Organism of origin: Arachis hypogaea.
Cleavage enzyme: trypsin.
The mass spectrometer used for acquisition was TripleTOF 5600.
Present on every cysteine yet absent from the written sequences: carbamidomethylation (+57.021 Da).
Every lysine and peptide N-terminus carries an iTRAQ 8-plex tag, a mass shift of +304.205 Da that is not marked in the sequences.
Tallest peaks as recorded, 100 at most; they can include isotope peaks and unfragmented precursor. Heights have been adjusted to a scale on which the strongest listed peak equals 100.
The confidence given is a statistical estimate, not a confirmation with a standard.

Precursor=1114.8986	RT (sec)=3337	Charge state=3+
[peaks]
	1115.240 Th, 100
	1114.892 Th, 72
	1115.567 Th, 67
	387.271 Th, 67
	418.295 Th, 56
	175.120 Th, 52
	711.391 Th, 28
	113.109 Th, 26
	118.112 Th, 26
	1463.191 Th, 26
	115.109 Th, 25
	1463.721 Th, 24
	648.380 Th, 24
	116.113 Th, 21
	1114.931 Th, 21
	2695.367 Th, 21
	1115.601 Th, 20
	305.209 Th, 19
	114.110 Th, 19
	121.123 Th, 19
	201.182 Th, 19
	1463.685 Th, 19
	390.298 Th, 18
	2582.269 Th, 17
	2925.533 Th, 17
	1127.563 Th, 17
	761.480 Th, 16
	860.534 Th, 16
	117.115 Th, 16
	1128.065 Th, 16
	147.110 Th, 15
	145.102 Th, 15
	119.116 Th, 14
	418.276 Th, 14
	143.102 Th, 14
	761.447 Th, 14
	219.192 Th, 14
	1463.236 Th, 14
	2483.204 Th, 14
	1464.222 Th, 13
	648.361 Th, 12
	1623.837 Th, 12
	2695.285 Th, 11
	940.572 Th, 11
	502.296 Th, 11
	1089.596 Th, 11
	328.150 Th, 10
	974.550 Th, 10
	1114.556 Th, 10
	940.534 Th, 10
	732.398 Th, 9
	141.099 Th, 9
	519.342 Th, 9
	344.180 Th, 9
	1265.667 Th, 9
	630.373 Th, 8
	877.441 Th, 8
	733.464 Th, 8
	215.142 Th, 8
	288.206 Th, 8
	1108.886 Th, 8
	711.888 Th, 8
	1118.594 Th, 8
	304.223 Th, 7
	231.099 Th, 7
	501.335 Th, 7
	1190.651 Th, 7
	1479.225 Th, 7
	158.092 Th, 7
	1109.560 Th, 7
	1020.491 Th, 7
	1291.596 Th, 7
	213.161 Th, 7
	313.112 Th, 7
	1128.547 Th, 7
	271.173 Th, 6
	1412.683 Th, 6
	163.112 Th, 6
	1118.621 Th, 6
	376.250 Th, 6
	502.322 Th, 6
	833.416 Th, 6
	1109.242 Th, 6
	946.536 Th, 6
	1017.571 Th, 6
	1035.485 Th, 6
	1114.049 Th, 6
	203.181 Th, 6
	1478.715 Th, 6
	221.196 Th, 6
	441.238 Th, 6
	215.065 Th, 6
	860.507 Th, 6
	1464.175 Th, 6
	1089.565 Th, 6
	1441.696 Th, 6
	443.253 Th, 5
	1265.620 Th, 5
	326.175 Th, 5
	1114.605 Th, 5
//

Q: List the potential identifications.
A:
1. ITELVNDTLASEESDRFTALTTEDVLR	0.99

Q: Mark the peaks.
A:
y(1): 175.120
y(2): 288.206
y(3): 387.271
y(4): 502.296
y(6): 732.398
y(8): 946.536
y(9): 1017.571
y(10): 1118.594
y(11): 1265.667
y(12)²⁺: 711.391
y(14): 1623.837
y(18)²⁺: 1020.491
y(20)²⁺: 1127.563
y(22): 2483.204
y(23): 2582.269
y(24): 2695.367
y(25)²⁺: 1412.683
y(26)²⁺: 1463.236
b(1): 418.295
b(2): 519.342
b(3): 648.380
b(4): 761.480
b(5): 860.534
b(7): 1089.596
b(8): 1190.651
b(24)²⁺: 1478.715
y(1)-NH3: 158.092
y(2)-NH3: 271.173
b(2)-H2O: 501.335
b(3)-H2O: 630.373
a(1): 390.298
p-H2O³⁺: 1108.886
p-NH3³⁺: 1109.242
LV internal: 213.161
TE internal: 231.099
TEL internal: 344.180
TELV internal: 443.253
reporter: 113.109
reporter: 114.110
reporter: 115.109
reporter: 116.113
reporter: 117.115
reporter: 118.112
reporter: 119.116
reporter: 121.123
y(12)²⁺ isotope: 711.888
y(20)²⁺ isotope: 1128.065
b(24)²⁺ isotope: 1479.225

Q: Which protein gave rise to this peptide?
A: 3'(2'),5'-bisphosphate nucleotidase (Ahy_B03g062042, A0A444ZSZ3), residues 158 to 184.

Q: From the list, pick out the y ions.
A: y1, y2, y3, y4, y6, y8, y9, y10, y11, y12, y14, y18, y20, y22, y23, y24, y25 and y26.

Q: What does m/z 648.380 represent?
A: At m/z 648.380 the ion is b(3), which denotes the first 3 residues (ITE), charge 1+.